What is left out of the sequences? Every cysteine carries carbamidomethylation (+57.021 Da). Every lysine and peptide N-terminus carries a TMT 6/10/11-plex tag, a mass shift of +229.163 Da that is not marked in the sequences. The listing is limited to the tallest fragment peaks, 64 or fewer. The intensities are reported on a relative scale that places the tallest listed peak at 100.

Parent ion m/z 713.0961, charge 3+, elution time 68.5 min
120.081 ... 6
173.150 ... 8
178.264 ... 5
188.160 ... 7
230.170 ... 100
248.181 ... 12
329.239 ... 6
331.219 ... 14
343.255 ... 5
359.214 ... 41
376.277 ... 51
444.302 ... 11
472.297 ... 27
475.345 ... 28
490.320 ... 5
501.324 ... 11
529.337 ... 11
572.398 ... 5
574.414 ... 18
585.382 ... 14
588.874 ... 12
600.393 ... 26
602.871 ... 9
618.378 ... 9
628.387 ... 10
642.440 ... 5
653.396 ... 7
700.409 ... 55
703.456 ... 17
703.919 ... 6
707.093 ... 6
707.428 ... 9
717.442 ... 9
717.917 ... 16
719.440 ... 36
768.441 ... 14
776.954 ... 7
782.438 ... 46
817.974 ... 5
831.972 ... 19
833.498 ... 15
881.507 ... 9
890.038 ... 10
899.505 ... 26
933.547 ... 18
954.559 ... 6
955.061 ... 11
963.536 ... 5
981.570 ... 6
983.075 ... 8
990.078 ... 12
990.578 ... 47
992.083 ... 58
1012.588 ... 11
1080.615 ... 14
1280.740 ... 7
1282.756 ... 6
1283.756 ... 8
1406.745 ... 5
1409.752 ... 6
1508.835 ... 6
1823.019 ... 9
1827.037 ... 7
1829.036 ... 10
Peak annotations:
- F immonium, 120.08
- intact tag, 230.17
- a1, 331.22
- b1, 359.21
- y1, 376.28
- a2, 444.30
- b2, 472.30
- y2, 475.35
- b5++, 529.34
- y3, 574.41
- b3, 585.38
- b6++, 602.87
- b7++, 653.40
- b4, 700.41
- y4, 703.46
- prec-H2O+++, 707.09
- prec-NH3+++, 707.43
- b8++, 717.92
- y8++, 719.44
- y9-NH3++, 768.44
- y9++, 776.95
- b9++, 782.44
- b10++, 831.97
- y10++, 833.50
- b11++, 881.51
- y11++, 890.04
- y6, 933.55
- y7, 1080.62
Peptide call: EIIDKFTEEVVK (prob. 0.99)
PTMs: only the fixed ones
Mass error: +0.7 ppm
Explained intensity: 61%
Bonds covered: 11 of 11
Measured neutral mass: 2136.266 Da
Stretches of unproven order: none

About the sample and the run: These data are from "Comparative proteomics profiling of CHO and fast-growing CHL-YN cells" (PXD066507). Sample species: Cricetulus griseus. Conditions of this sample: tmt channels: CHO-K1-IgG cells, CHL-YN-IgG cells, lung tissue (triplicates); fraction: 12. The proteins had been digested by trypsin. Spectra from Orbitrap Fusion Lumos, fragmentation method HCD.